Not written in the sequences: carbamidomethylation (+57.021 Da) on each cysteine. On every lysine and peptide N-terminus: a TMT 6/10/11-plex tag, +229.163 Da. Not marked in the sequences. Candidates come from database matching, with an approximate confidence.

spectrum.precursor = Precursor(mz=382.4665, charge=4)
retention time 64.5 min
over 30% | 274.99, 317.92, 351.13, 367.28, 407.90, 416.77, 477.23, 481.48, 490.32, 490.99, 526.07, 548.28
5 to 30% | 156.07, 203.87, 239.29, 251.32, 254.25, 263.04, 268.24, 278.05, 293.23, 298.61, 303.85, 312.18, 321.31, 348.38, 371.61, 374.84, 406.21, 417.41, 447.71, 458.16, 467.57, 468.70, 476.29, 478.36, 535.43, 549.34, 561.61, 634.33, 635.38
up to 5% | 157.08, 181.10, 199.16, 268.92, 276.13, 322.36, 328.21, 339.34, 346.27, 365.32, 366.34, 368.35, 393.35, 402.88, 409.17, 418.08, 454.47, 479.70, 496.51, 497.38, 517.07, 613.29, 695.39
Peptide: HPAVPTFAAIHH
Assignment confidence: 99%
Theoretical neutral mass: 1525.8357 Da
Error: +0.8 ppm
Share of listed intensity explained: 70%
Bonds covered: 9 of 11
Species: Paratrimastix pyriformis
Residues whose order the peaks leave open: P2-A3, P5-T6
Peak identities:
- y1, 156.07
- y4 2+, 239.29
- b3 2+, 268.24
- y2, 293.23
- b4 2+, 317.92
- y6 2+, 348.38
- b1, 367.28
- b1 13C, 368.35
- y3, 406.21
- b6-H2O 2+, 407.90
- b6 2+, 416.77
- y8 2+, 447.71
- b11 3+, 458.16
- y4, 477.23
- y4 13C, 478.36
- b7-H2O 2+, 481.48
- b7 2+, 490.32
- b8 2+, 526.07
- b3, 535.43
- y5, 548.28
- y5 13C, 549.34
- b9 2+, 561.61
- b4, 634.33
- b4 13C, 635.38
- y6, 695.39

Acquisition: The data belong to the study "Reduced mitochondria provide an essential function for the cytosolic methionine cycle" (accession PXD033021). Sample from Paratrimastix pyriformis. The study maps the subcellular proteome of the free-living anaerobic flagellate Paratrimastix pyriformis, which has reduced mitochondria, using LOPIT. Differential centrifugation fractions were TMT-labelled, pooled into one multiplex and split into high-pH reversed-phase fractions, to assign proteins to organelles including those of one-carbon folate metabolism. Sample conditions: material: cells; tmt channels: differential centrifugation subcellular fractions (LOPIT). Enzyme used for proteolysis: trypsin. Mass spectrometer Orbitrap Fusion, fragmentation CID. Fragments were measured at unit resolution, so match them within 0.5 m/z.